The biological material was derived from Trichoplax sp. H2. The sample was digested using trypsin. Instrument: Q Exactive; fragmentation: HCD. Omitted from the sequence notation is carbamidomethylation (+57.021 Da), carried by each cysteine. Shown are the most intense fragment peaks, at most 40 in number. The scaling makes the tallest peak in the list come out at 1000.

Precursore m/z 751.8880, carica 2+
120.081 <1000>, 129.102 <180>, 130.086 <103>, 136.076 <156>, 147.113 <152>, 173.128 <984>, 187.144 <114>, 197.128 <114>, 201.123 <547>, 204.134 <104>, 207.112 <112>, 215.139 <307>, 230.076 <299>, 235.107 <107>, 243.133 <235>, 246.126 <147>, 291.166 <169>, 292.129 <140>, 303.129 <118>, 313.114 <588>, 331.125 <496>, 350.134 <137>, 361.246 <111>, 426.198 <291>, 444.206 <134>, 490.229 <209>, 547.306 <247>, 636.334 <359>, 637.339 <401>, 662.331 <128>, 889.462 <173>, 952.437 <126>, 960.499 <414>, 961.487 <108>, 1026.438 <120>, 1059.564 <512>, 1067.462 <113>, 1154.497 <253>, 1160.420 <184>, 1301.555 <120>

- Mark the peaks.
  y1-H2O = 129.102; y1-NH3 = 130.086; y1 = 147.113; b2 = 230.076; a3 = 303.129; b3-H2O = 313.114; b3 = 331.125; y3 = 361.246; b4-H2O = 426.198; b4 = 444.206; y5 = 547.306; y6 = 662.331; y8 = 889.462; y9 = 960.499; y10 = 1059.564

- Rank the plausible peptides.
  DNTIVANIDGETIK [almost certain]

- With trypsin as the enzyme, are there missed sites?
  No.

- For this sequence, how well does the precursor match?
  With a calculated m/z of 751.8885, the error comes to -0.6 ppm.